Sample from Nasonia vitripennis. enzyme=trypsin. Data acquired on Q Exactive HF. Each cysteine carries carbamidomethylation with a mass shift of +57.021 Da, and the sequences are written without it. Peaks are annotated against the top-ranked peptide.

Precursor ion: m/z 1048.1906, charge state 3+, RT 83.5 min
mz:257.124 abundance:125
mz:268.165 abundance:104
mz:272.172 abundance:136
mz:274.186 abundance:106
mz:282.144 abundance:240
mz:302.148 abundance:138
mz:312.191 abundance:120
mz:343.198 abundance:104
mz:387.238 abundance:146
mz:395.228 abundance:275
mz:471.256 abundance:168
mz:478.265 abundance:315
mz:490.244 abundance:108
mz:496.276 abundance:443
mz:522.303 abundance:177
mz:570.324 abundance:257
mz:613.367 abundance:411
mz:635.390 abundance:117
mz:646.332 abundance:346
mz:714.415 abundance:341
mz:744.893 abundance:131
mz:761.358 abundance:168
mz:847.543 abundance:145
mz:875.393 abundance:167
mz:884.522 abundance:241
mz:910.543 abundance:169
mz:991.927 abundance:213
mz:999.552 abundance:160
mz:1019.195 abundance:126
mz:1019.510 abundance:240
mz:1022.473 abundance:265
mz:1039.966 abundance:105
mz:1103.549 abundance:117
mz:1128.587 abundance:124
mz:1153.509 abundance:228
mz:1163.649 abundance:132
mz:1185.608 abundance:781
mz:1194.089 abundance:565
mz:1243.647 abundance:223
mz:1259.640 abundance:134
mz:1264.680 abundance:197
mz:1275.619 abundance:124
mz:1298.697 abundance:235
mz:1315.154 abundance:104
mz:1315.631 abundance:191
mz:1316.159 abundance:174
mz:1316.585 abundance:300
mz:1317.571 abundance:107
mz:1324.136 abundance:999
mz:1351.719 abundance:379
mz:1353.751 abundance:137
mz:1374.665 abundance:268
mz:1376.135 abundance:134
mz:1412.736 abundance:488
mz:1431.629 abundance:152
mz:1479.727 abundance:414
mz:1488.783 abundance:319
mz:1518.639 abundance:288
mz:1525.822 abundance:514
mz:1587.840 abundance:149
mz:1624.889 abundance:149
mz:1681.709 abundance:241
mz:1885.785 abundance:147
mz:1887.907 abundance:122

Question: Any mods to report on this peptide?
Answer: No modification to report.

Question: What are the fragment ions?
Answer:
522.303: y4
635.390: y5 +I
847.543: y7 +VI
1163.649: y10 +SND
1264.680: y11 +T
1351.719: y12 +S
1488.783: y13 +H
744.893: y13++
1587.840: y14 +V
1194.089: y21++
1275.619: y22++ +Y
1324.136: y23++ +P
1374.665: y24++ +T
1479.727: y26++ +PL
282.144: b3 +SPP
395.228: b4 +L
496.276: b5 +T
1315.154: y23-H2O++
1315.631: y23-NH3++
478.265: b5-H2O
312.191: internal-PLT

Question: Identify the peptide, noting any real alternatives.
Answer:
- SPPLTPYPSWEANDVHSTSNDVIISIFR | secure, 99%
Probable co-eluting peptide: TLQQVINLGEDGITPLEVR, 2+, precursor 1048.07. Ions: y2 274.186, b3 343.198, b4 471.256, b5 570.324, y5 613.367, y6 714.415, y8 884.522, y9 999.552, y10 1128.587, y11 1185.608, y12 1298.697, y13 1412.736, y14 1525.822, y15 1624.889